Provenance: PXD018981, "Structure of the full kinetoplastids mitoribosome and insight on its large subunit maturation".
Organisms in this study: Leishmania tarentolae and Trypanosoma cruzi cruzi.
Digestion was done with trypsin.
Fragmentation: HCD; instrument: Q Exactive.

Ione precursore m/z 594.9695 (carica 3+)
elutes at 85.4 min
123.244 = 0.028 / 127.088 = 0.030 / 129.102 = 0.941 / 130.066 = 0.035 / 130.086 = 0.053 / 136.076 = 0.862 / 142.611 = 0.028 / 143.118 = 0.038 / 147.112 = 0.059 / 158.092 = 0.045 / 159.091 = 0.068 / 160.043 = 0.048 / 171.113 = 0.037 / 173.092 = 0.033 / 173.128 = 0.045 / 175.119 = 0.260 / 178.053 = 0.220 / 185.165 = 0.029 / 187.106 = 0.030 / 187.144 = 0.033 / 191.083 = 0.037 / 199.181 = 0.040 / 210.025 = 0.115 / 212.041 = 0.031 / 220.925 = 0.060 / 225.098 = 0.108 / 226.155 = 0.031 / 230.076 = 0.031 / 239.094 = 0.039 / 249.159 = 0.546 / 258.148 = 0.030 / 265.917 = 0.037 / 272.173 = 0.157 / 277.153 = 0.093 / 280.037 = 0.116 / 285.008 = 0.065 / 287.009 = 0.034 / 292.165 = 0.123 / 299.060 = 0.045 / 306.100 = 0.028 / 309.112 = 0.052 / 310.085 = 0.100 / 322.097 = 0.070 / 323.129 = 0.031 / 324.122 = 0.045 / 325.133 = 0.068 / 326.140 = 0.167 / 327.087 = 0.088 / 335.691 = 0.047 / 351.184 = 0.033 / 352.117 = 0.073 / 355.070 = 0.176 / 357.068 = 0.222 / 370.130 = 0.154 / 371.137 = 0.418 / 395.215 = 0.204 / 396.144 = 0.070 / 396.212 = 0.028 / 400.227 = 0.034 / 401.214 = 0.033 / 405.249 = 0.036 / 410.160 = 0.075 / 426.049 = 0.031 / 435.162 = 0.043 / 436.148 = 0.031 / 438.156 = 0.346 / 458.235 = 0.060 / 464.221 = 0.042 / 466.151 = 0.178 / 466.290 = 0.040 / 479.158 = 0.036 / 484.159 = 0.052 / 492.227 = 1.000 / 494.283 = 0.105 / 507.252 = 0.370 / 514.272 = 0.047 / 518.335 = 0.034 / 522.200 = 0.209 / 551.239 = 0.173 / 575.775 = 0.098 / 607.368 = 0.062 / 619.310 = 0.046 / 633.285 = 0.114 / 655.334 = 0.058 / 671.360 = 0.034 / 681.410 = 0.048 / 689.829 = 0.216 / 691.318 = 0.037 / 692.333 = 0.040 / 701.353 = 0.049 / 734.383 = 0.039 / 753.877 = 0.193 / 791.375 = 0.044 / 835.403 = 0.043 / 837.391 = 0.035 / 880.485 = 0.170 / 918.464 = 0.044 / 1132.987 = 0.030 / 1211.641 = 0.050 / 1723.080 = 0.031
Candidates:
- LYKIDFMSDRNPQR: 99%
PTMs: none; Formula: C78H123N23O23S; Error: -0.9 ppm; Explained intensity: 24%; Cleavages seen: 9 of 13; Protein match: Small ribosomal subunit protein mS29 (LtaPh_1200400, A0A640KGW8); Protein positions: 443-456; Taxon: Leishmania tarentolae; Precursor neutral mass: 1781.887 Da
Ions assigned: y1 at 175.119 | y3 at 400.227 | y4 at 514.272 | y5^2+ at 335.691 | y9^2+ at 575.775 | y10^2+ at 633.285 | y11^2+ at 689.829 | y12^2+ at 753.877 | y13^2+ at 835.403 | b2 at 277.153 | b3 at 405.249 | b4 at 518.335 | b11^2+ at 692.333 | y1-NH3 at 158.092 | a2 at 249.159 | Imm-Y at 136.076